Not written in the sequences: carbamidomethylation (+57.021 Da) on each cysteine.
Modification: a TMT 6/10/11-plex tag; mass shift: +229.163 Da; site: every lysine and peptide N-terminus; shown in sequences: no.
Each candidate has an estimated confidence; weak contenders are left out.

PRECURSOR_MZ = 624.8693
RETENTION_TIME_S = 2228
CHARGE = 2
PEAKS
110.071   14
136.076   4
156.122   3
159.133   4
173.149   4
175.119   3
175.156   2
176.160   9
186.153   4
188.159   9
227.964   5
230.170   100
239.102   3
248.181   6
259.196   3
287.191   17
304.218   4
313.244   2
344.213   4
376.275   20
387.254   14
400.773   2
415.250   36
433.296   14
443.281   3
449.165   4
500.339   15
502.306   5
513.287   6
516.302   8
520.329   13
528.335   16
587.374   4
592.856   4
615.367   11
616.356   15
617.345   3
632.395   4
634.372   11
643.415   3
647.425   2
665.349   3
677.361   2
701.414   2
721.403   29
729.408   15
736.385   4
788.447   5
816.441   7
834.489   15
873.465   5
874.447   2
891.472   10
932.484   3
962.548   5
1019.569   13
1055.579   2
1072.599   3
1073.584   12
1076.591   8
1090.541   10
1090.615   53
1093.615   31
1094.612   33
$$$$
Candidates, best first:
- GQLSNSGK (confidence 0.99)
PTMs: only the fixed ones; Molecular formula: C47[13C]8H95N13[15N]2O17; Monoisotopic mass: 1247.7239 Da; Mass error: +0.1 ppm; Share of listed intensity explained: 55%; Cleavages seen: 7 of 7; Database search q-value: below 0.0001; Protein: Citrate transport protein (sea, Q7KSQ0); Location: 125-132; Species: Drosophila melanogaster; Precursor neutral mass: 1247.724 Da; Residues whose order the peaks leave open: none
Marked peaks: 230.170 = cleaved tag, 259.196 = a1, 287.191 = b1, 376.275 = y1, 387.254 = a2, 415.250 = b2, 433.296 = y2, 500.339 = a3, 520.329 = y3, 528.335 = b3, 587.374 = a4, 615.367 = b4, 616.356 = p-17^2, 617.345 = y4-17, 634.372 = y4, 701.414 = a5, 721.403 = y5, 729.408 = b5, 788.447 = a6, 816.441 = b6, 834.489 = y6, 873.465 = b7, 962.548 = y7

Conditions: The sample under study is from Drosophila melanogaster. The proteins underwent trypsin digestion. The fragmentation method was HCD, and the measurements were made on Orbitrap Fusion.